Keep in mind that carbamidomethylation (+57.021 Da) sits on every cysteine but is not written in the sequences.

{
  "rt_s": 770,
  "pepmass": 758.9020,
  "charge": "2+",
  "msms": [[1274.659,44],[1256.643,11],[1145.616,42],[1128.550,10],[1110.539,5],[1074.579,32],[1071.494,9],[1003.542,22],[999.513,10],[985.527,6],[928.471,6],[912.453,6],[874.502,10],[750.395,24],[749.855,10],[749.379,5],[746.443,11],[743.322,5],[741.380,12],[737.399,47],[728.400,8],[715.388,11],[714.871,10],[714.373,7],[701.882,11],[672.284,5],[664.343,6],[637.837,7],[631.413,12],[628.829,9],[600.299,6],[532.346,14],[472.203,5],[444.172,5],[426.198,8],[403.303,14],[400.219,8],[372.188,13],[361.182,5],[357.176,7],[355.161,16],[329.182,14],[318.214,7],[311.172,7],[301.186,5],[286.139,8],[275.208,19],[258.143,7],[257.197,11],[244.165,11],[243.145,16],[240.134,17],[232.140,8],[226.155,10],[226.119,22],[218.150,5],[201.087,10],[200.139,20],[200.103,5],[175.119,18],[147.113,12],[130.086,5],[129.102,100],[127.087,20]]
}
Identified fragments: y1 (147.113), y2 (275.208), y3 (403.303), y4 (532.346), y5 (631.413), y6 (746.443), y7 (874.502), y8 (1003.542), y9 (1074.579), y10 (1145.616), y11 (1274.659), y11^2+ (637.837), y12^2+ (701.882), b2 (243.145), b3 (372.188), y1-H2O (129.102), y1-NH3 (130.086), y2-H2O (257.197), y8-H2O (985.527), y11-H2O (1256.643), y11-H2O^2+ (628.829), b2-NH3 (226.119), b3-NH3 (355.161), b4-NH3 (426.198), precursor-NH3^2+ (750.395), int EA (201.087), int KE-H2O (240.134), int KE (258.143), int KEA-H2O (311.172), int KEA (329.182), int KEAA (400.219), int AEQD (444.172), int EQDV (472.203)
Possible sequences:
  (+43.01)-AKEAAEQDVEKKK (confidence 99%)
Modified residues: carbamylation on the N-terminus
Monoisotopic mass: 1515.7893 Da
Precursor error: +0.1 ppm
Matched intensity: 65%
Species: Homo sapiens
Neutral mass: 1515.789 Da

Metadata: Sample species: Homo sapiens. Experimental condition: clinical group: histologically normal; time: adult; material: natural killer cells; extract: basic reversed-phase peptide fractionation; method: basic reversed-phase fractionation, LTQ Orbitrap Elite; fraction: 07. Digestion enzyme: trypsin. Fragmentation method: HCD.